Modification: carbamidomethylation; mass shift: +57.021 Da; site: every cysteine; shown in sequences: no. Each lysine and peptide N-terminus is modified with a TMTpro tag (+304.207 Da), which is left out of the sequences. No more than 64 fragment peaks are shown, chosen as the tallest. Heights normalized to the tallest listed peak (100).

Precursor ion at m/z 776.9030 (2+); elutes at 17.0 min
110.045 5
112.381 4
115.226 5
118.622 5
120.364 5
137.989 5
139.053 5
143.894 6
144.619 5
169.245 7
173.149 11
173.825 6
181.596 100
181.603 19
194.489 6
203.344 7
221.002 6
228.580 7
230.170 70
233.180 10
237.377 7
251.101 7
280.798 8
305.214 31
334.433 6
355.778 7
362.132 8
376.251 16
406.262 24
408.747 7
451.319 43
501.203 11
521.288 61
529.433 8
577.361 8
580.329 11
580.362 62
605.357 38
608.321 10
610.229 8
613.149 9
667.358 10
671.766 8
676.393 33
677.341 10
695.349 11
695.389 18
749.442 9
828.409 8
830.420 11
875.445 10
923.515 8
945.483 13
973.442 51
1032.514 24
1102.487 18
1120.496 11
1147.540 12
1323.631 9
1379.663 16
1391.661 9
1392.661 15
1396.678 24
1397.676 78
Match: TDSSYDEK (99%)
Mods: only the fixed ones
Cleavages seen: 7 of 7
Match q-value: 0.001
Cleavage: one end was not made by the enzyme
Order taken from the database: none
Identified fragments:
mz,ion
305.214,intact tag
406.262,b1
451.319,y1
521.288,b2
580.329,a3
580.362,y2
608.321,b3
667.358,a4
677.341,b4-H2O
695.349,b4
695.389,y3
945.483,y5
973.442,b6
1032.514,y6
1102.487,b7
1147.540,y7

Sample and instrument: Sample origin: Mus musculus. Sample conditions: material: liver; mixed channels: liver from 8 mouse strains (129S1/SvImJ, A/J, C57BL/6J, CAST/EiJ, NOD/ShiLtJ, NZO/HlLtJ, PWK/PhJ, WSB/EiJ). Proteolysis was carried out with trypsin. Acquired on Orbitrap Eclipse with HCD.